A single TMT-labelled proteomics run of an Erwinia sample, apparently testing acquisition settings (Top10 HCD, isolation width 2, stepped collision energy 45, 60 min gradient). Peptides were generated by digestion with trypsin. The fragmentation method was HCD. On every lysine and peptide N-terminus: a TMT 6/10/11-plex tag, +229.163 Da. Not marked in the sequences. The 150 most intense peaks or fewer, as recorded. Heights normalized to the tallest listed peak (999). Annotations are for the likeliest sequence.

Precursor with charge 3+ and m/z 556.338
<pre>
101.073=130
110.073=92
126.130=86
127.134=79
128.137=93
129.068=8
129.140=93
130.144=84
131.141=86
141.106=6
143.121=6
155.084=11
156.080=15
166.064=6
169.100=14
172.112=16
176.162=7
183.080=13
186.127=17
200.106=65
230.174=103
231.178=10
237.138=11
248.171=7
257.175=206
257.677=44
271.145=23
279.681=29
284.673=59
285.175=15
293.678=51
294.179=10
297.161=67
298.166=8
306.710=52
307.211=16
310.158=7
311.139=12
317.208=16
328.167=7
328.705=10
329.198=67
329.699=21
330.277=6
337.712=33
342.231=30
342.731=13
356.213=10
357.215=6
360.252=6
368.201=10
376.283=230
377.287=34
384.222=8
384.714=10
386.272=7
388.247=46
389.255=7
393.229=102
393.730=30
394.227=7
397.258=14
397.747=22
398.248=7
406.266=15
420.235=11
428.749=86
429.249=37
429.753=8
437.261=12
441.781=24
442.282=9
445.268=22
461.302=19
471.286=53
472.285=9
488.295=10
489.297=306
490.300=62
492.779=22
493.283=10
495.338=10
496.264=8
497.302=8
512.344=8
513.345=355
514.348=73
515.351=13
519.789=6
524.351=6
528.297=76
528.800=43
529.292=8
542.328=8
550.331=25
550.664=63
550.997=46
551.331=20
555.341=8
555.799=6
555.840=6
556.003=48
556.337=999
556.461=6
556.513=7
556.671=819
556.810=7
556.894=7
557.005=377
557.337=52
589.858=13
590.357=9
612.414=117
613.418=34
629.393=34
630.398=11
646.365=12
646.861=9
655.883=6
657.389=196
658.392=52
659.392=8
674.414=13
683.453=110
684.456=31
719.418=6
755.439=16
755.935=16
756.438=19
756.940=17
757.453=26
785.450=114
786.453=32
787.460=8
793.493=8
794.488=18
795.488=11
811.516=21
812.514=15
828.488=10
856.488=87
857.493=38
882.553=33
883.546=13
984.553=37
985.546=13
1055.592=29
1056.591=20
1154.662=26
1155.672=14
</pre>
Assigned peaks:
376.283	y1 +K
513.345	y2 +H
257.175	y2^2+
612.414	y3 +V
306.710	y3^2+
683.453	y4 +A
342.231	y4^2+
811.516	y5 +Q
882.553	y6 +A
441.781	y6^2+
589.858	y9^2+ +PAQ
317.208	b1 +S
388.247	b2 +A
489.297	b3 +T
657.389	b5 +PA
785.450	b6 +Q
856.488	b7 +A
984.553	b8 +Q
1055.592	b9 +A
1154.662	b10 +V
646.365	b11^2+ +H
794.488	y5-NH3
397.747	y5-NH3^2+
471.286	b3-H2O
360.252	a2
461.302	a3
629.393	a5
757.453	a6
828.488	a7
550.331	parent-H2O^3+
550.664	parent-NH3^3+
556.337	parent^3+
141.106	internal PA-CO
169.100	internal PA
172.112	internal AQ-CO
200.106	internal AQ
237.138	internal VH
271.145	internal AQA
297.161	internal PAQ
328.167	internal QAQ
368.201	internal PAQA
496.264	internal PAQAQ
101.073	Q immonium
110.073	H immonium
230.174	tag ion
126.130	reporter
127.134	reporter
128.137	reporter
129.140	reporter
130.144	reporter
131.141	reporter
231.178	tag ion iso1
257.677	y2^2+ iso1
298.166	internal PAQ iso1
307.211	y3^2+ iso1
342.731	y4^2+ iso1
377.287	y1 iso1
398.248	y5-NH3^2+ iso1
442.282	y6^2+ iso1
472.285	b3-H2O iso1
490.300	b3 iso1
514.348	y2 iso1
515.351	y2 iso2
550.997	parent-NH3^3+ iso1
551.331	parent-NH3^3+ iso2
556.671	parent^3+ iso1
557.005	parent^3+ iso2
557.337	parent^3+ iso3
590.357	y9^2+ iso1
613.418	y3 iso1
630.398	a5 iso1
658.392	b5 iso1
659.392	b5 iso2
684.456	y4 iso1
786.453	b6 iso1
787.460	b6 iso2
795.488	y5-NH3 iso1
812.514	y5 iso1
857.493	b7 iso1
1056.591	b9 iso1
1155.672	b10 iso1
Peptide candidates:
1. SATPAQAQAVHK | 90%
Mods: only the fixed ones
Molecular formula: C67[13C]8H125N19[15N]2O21
Explained intensity: 83%